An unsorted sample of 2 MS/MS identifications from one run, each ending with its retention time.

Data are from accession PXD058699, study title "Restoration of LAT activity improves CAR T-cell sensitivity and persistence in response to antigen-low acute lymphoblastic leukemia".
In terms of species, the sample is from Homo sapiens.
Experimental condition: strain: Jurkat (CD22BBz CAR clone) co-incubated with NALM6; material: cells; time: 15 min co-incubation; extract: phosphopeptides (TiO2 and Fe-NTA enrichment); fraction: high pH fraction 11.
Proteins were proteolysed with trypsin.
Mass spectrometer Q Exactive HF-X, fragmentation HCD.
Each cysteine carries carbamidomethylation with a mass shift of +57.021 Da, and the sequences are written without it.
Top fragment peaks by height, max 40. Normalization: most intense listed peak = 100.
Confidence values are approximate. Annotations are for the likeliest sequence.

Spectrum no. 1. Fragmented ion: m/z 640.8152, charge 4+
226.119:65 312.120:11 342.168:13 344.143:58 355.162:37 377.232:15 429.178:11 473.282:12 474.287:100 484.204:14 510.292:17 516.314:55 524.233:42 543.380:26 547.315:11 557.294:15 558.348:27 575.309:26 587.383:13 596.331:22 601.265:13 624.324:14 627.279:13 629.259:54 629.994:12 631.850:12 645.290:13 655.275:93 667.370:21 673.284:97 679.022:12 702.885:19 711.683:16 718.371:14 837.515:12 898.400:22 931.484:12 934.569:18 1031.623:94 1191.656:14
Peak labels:
* 377.232 = y3 +PEK[Label:2H(4)]
* 474.287 = y4 +P
* 837.515 = y7 +HIL
* 934.569 = y8 +P
* 1031.623 = y9 +P
* 516.314 = y9++
* 1191.656 = y10 +C
* 596.331 = y10++
* 631.850 = y11++ +A
* 667.370 = y12++ +A
* 702.885 = y13++ +A
* 629.994 = y17+++
* 344.143 = b2 +R[Label:13C(6)]T[Phospho]
* 673.284 = b5 +PTM
* 898.400 = b7 +PQ
* 524.233 = b4-H2O
* 575.309 = b5-H3PO4
* 655.275 = b5-H2O
* 645.290 = a5
* 226.119 = int. PQ
* 355.162 = int. PQE
* 484.204 = int. PQEE
Assignment: R[Label:13C(6)]T[Phospho]PTMPQEEAAACPPHILPPEK[Label:2H(4)]
ID confidence: 99%
tR = 69.9 min

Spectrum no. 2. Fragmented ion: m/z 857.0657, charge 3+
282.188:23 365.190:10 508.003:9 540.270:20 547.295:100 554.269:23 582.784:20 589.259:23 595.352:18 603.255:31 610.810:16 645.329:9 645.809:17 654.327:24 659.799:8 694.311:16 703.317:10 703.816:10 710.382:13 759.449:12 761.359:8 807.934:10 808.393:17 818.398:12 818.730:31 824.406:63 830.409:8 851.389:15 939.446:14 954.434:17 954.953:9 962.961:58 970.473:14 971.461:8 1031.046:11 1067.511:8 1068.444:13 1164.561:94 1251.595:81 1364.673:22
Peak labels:
* 282.188 = y2 +TR[Label:13C(6)]
* 595.352 = y5 +ALE
* 710.382 = y6 +D
* 939.446 = y8 +ND
* 1067.511 = y9 +Q
* 1164.561 = y10 +P
* 582.784 = y10++
* 1251.595 = y11 +S
* 1364.673 = y12 +L
* 808.393 = y14++ +NH
* 962.961 = y17++ +PPD
* 365.190 = b3 +SR[Label:13C(6)]D
* 1068.444 = b9
* 603.255 = b10++ +H
* 659.799 = b11++ +L
* 703.317 = b12++ +S
* 547.295 = b5-H3PO4
* 970.473 = b9-H3PO4
* 554.269 = b10-H3PO4++
* 610.810 = b11-H3PO4++
* 654.327 = b12-H3PO4++
* 694.311 = b12-H2O++
* 824.406 = parent-H3PO4+++
* 851.389 = parent-NH3+++
* 703.816 = b12++ iso1
Assignment: SR[Label:13C(6)]DLS[Phospho]PPDNHLSPQNDDALETR[Label:13C(6)]
ID confidence: 98%
tR = 59.2 min